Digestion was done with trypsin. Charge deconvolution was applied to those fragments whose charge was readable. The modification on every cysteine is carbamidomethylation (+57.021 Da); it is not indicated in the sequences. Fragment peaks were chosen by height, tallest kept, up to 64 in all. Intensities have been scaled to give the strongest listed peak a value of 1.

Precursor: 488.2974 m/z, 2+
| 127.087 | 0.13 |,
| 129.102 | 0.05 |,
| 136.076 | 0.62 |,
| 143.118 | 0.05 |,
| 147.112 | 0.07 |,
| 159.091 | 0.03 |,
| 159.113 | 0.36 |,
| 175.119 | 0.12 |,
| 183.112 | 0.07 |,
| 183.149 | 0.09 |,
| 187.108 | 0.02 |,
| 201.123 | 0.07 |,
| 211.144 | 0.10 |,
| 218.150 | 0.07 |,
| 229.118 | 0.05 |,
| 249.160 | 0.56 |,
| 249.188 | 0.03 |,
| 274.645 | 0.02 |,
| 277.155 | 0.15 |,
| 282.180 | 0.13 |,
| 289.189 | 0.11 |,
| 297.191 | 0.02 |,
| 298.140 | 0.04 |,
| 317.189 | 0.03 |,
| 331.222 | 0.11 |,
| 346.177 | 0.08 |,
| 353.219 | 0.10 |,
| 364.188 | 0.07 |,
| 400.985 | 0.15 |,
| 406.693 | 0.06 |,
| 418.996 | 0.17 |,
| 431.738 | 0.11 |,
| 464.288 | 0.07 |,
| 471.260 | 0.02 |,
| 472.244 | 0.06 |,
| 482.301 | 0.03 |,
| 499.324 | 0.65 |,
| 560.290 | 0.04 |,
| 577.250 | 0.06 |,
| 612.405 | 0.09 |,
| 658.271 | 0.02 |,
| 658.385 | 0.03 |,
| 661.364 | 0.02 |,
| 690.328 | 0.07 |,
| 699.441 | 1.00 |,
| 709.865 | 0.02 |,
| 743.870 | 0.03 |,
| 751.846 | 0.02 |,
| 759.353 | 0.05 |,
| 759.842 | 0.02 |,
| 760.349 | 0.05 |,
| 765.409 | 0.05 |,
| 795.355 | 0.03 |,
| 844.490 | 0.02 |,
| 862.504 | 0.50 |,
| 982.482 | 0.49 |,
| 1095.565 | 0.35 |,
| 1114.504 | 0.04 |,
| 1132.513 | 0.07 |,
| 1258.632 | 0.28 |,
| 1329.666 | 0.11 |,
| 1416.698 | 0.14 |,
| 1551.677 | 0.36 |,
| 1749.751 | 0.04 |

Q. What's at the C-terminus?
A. The residue is lysine (K).

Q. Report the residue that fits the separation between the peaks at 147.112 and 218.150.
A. A difference of 71.038 is observed; it matches alanine (A), residue mass 71.037.

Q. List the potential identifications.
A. {"IYSLPLAAK": "99%"}

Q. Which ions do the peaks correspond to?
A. 147.112 -> y1 | 218.150 -> y2 | 289.189 -> y3 | 499.324 -> y5 | 612.405 -> y6 | 699.441 -> y7 | 862.504 -> y8 | 277.155 -> b2 | 364.188 -> b3 | 129.102 -> y1-H2O | 201.123 -> y2-NH3 | 482.301 -> y5-NH3 | 844.490 -> y8-H2O | 346.177 -> b3-H2O | 249.160 -> a2 | 183.149 -> internal LP-CO | 211.144 -> internal LP | 282.180 -> internal PLA | 353.219 -> internal PLAA | 136.076 -> imm. Y

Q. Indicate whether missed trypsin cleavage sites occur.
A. No missed sites.

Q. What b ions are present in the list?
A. b2 and b3.

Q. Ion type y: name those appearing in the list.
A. y1, y2, y3, y5, y6, y7 and y8.